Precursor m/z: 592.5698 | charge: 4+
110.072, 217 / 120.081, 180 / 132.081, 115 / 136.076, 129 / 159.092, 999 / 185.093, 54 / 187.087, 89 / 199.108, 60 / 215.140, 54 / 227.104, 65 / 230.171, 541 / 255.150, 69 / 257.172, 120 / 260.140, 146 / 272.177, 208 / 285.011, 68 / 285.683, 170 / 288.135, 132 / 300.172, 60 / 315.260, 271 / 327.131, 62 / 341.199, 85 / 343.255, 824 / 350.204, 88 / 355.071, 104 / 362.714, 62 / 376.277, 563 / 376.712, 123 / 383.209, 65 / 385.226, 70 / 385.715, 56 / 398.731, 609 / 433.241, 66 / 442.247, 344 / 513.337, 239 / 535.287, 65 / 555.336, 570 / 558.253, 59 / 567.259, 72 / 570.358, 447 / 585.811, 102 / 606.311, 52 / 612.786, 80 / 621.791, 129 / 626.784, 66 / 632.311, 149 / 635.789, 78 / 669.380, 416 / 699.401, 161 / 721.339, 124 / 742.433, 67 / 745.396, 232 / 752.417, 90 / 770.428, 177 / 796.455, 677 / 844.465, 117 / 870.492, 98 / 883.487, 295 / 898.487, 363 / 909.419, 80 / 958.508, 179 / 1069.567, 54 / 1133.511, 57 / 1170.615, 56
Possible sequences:
- (tmt)-IPN(deam)NTQWITWSPEGHK(tmt)	0.90
- (tmt)-IPNN(deam)TQWITWSPEGHK(tmt)	0.05
Positional isomers that this scan does not fully resolve.
PTMs: a TMT 6/10/11-plex tag on the N-terminus, deamidation on N3 and a TMT 6/10/11-plex tag on K16
Molecular formula: C103[13C]8H165N25[15N]2O30
Mass error: +3.2 ppm
Matched intensity: 79%
Organism: Mus musculus
Neutral mass: 2366.250 Da
Assignments (first sequence):
110.072, 217 <imm. H> / 120.081, 180 <unknown> / 132.081, 115 <unknown> / 136.076, 129 <unknown> / 159.092, 999 <imm. W> / 185.093, 54 <SP internal> / 187.087, 89 <unknown> / 199.108, 60 <PE-CO internal> / 215.140, 54 <IT internal> / 227.104, 65 <PE internal> / 230.171, 541 <whole tag> / 255.150, 69 <unknown> / 257.172, 120 <y2(2+)> / 260.140, 146 <TW-CO internal> / 272.177, 208 <WI-CO internal> / 285.011, 68 <unknown> / 285.683, 170 <y3(2+)> / 288.135, 132 <TW internal> / 300.172, 60 <WI internal> / 315.260, 271 <a1> / 327.131, 62 <PN(deam)N internal> / 341.199, 85 <y4-H2O(2+)> / 343.255, 824 <b1> / 350.204, 88 <y4(2+)> / 355.071, 104 <unknown> / 362.714, 62 <unknown> / 376.277, 563 <y1> / 376.712, 123 <unknown> / 383.209, 65 <unknown> / 385.226, 70 <unknown> / 385.715, 56 <unknown> / 398.731, 609 <y5(2+)> / 433.241, 66 <y6-H2O(2+)> / 442.247, 344 <y6(2+)> / 513.337, 239 <y2> / 535.287, 65 <y7(2+)> / 555.336, 570 <b3> / 558.253, 59 <unknown> / 567.259, 72 <unknown> / 570.358, 447 <y3> / 585.811, 102 <y8(2+)> / 606.311, 52 <unknown> / 612.786, 80 <unknown> / 621.791, 129 <unknown> / 626.784, 66 <unknown> / 632.311, 149 <unknown> / 635.789, 78 <unknown> / 669.380, 416 <b4> / 699.401, 161 <y4> / 721.339, 124 <unknown> / 742.433, 67 <a5> / 745.396, 232 <unknown> / 752.417, 90 <b5-H2O> / 770.428, 177 <b5> / 796.455, 677 <y5> / 844.465, 117 <unknown> / 870.492, 98 <a6> / 883.487, 295 <y6> / 898.487, 363 <b6> / 909.419, 80 <unknown> / 958.508, 179 <unknown> / 1069.567, 54 <y7> / 1133.511, 57 <unknown> / 1170.615, 56 <y8>

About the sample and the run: Sample species: Mus musculus. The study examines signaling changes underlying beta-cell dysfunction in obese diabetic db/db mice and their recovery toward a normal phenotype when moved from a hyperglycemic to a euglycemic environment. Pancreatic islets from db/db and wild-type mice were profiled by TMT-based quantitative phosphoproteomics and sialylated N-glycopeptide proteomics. The sample: strain: C57BL/6J; material: pancreatic islets.